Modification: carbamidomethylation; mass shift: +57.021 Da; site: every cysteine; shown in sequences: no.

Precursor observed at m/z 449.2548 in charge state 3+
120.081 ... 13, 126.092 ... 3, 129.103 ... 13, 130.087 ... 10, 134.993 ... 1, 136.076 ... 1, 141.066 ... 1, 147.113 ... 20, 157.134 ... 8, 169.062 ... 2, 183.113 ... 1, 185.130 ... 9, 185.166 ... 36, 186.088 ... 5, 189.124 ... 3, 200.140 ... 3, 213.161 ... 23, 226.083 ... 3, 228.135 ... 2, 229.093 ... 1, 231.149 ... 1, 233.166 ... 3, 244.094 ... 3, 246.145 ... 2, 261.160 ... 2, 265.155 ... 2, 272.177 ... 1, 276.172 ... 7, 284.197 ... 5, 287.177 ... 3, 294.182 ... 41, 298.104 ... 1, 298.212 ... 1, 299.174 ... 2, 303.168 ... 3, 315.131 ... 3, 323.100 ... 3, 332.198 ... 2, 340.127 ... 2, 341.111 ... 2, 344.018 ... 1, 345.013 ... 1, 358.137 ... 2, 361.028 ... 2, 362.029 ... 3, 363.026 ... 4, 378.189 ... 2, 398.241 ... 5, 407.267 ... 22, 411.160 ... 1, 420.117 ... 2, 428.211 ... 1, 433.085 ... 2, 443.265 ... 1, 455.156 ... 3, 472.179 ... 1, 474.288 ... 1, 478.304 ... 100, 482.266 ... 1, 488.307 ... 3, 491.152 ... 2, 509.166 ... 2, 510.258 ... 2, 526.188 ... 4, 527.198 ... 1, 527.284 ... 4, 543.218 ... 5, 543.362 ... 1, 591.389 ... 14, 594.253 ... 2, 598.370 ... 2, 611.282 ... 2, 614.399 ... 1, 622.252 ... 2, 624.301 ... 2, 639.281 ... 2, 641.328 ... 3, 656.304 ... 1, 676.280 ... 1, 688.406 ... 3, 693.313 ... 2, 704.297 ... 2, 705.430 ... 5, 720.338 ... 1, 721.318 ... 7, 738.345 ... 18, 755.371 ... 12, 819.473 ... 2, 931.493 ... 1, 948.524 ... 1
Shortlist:
* VLANENNIALFK 0.99
Molecular formula: C61H100N16O18
Calculated monoisotopic mass: 1344.7402 Da
Cleavages seen: 10 of 11
Protein: Ran-binding protein 6 (RANBP6, O60518)
Organism: Homo sapiens
Measured neutral mass: 1344.743 Da
Peak assignments: 120.081 is imm(F), 129.103 is y1-H2O, 130.087 is y1-NH3, 147.113 is y1, 157.134 is int LA-CO, 185.130 is int LA, 185.166 is a2, 186.088 is int AN, 200.140 is int NI-CO, 213.161 is b2, 226.083 is int NE-H2O, 228.135 is int NI, 229.093 is int NN, 233.166 is int LF-CO, 244.094 is int NE, 261.160 is int LF, 276.172 is y2-H2O, 284.197 is b3, 294.182 is y2, 298.212 is int IAL, 299.174 is int LAN, 315.131 is int ANE, 332.198 is int ALF, 340.127 is int NEN-H2O, 358.137 is int NEN, 398.241 is b4, 407.267 is y3, 472.179 is int NENN, 478.304 is y4, 510.258 is b5-NH3, 527.284 is b5, 591.389 is y5, 624.301 is b6-NH3, 641.328 is b6, 688.406 is y6-NH3, 705.430 is y6, 738.345 is b7-NH3, 755.371 is b7, 819.473 is y7, 931.493 is y8-NH3, 948.524 is y8

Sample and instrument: Species: Homo sapiens. Fragmented by HCD.